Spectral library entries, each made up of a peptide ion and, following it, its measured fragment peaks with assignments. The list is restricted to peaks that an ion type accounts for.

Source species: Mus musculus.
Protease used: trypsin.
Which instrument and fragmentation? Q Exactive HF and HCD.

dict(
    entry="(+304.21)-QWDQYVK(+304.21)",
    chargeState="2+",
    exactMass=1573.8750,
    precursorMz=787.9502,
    peaks=[(305.216, 5559, "intact tag"), (433.274, 10000, "b1"), (451.322, 8348, "y1"), (550.393, 1833, "y2"), (591.362, 1263, "a2"), (713.457, 1319, "y3"), (734.385, 9859, "b3"), (841.512, 1388, "y4"), (862.443, 7411, "b4"), (956.539, 1519, "y5"), (997.509, 1429, "a5"), (1025.510, 1489, "b5"), (1142.622, 1452, "y6")]
)
Certainty: secure

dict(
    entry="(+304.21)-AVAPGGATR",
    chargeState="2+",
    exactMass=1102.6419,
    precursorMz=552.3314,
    peaks=[(112.088, 1486, "Imm-R-NH3"), (158.093, 3916, "y1-NH3"), (175.120, 10000, "y1"), (212.104, 1712, "PGG internal"), (259.141, 1350, "y2-NH3"), (283.141, 2298, "APGG internal"), (305.215, 4649, "intact tag"), (348.258, 906, "a1"), (376.253, 3973, "b1"), (475.322, 3109, "b2"), (541.276, 4585, "y6-NH3"), (546.360, 6398, "b3"), (558.303, 2744, "y6"), (612.313, 2232, "y7-NH3"), (629.340, 1953, "y7"), (728.409, 2706, "y8"), (757.456, 1741, "b6")]
)
Certainty: secure

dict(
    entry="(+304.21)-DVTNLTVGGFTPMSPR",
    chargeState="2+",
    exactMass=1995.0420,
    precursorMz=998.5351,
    peaks=[(175.119, 1088, "y1"), (255.146, 1139, "y2-NH3"), (272.172, 1012, "y2"), (305.215, 1784, "intact tag"), (342.178, 906, "y3-NH3"), (359.205, 778, "y3"), (420.242, 10000, "b1"), (491.317, 645, "a2"), (519.312, 1101, "b2"), (570.273, 866, "y5-NH3"), (587.299, 2428, "y5"), (734.403, 3155, "b4"), (892.439, 712, "y8"), (948.538, 1842, "b6"), (949.459, 2317, "y9"), (990.023, 662, "prec-NH3++"), (1048.527, 2328, "y10"), (1149.573, 2314, "y11"), (1262.657, 823, "y12"), (1477.748, 838, "y14"), (1478.752, 979, "y14 13C"), (1576.822, 3669, "y15")]
)
Certainty: secure